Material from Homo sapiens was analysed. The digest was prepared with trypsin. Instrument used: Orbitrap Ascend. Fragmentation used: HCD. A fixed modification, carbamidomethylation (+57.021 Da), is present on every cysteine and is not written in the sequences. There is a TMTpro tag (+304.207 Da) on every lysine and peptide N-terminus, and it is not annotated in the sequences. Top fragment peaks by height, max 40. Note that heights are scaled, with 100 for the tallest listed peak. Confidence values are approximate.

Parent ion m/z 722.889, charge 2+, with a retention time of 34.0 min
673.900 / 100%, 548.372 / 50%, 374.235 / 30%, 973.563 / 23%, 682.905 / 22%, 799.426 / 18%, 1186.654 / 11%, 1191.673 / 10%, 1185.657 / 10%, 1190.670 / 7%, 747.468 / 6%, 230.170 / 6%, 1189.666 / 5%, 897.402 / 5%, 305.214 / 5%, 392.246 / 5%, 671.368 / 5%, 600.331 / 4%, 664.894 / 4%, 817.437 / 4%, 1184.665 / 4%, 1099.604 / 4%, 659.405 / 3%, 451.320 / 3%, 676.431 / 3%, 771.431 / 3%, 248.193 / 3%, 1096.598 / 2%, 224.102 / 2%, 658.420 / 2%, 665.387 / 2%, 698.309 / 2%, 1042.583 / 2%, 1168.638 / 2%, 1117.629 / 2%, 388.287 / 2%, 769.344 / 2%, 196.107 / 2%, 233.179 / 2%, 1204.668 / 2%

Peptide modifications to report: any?
Yes, it bears phosphorylation on S1.

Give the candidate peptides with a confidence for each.
  S(+79.97)PEAQPK (almost certain)

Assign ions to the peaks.
mz,ion
305.214,intact tag
374.235,y4++
451.320,y1+
548.372,y2+
600.331,b3-H3PO4+
658.420,y3-H2O+
659.405,y3-NH3+
671.368,b4-H3PO4+
673.900,parent-H3PO4++
676.431,y3+
698.309,b3+
747.468,y4+
769.344,b4+
799.426,b5-H3PO4+
897.402,b5+
973.563,y6+

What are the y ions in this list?
y1, y2, y3, y4 and y6.

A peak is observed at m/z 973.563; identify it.
You are looking at y6+ at m/z 973.563, which corresponds to the last 6 residues (PEAQPK), charge 1+.

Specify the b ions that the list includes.
b3, b4 and b5.

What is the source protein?
Double-stranded RNA-specific adenosine deaminase (ADAR, P55265), residues 825 to 831.